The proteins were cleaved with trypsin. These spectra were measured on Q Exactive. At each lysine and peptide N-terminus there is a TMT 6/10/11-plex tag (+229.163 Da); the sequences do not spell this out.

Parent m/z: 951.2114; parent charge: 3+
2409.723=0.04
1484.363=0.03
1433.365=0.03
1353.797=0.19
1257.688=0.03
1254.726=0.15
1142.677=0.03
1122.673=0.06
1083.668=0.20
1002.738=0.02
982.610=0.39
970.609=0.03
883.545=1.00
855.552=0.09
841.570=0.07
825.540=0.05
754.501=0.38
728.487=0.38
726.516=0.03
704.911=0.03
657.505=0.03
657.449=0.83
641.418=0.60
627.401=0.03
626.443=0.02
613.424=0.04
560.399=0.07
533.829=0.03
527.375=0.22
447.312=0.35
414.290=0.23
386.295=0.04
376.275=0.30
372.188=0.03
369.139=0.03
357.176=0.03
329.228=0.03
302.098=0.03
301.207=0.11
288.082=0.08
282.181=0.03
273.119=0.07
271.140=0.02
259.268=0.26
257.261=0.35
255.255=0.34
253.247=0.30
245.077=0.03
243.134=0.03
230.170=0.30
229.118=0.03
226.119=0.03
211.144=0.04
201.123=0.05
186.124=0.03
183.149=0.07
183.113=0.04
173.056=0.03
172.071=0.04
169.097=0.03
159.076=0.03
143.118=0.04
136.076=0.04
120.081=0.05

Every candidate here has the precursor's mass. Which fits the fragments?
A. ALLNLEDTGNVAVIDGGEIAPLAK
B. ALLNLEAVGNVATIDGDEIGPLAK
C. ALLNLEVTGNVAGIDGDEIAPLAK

It's C: ALLNLEVTGNVAGIDGDEIAPLAK. The b and y ion matches total 14 for A, 11 for B and 19 for C.

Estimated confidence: secure
Ion assignments: 159.076 (TG internal); 169.097 (AP internal); 172.071 (GN internal); 173.056 (DG internal); 183.113 (VT-H2O internal); 183.149 (PL-CO internal); 201.123 (VT internal); 211.144 (PL internal); 229.118 (EV internal); 230.170 (tag ion); 243.134 (LE internal); 245.077 (DE internal); 271.140 (GNV internal); 273.119 (TGN internal); 282.181 (IAP internal); 288.082 (DGD internal); 301.207 (b1); 302.098 (GDE internal); 329.228 (y4²⁺); 357.176 (NLE internal); 372.188 (VTGN internal); 376.275 (y1); 386.295 (a2); 414.290 (b2); 447.312 (y2); 527.375 (b3); 560.399 (y3); 613.424 (a4); 641.418 (b4); 657.449 (y4); 728.487 (y5); 754.501 (b5); 841.570 (y6); 855.552 (a6); 883.545 (b6); 970.609 (y7); 982.610 (b7); 1083.668 (b8); 1122.673 (b9-H2O); 1254.726 (b10); 1257.688 (y10); 1353.797 (b11)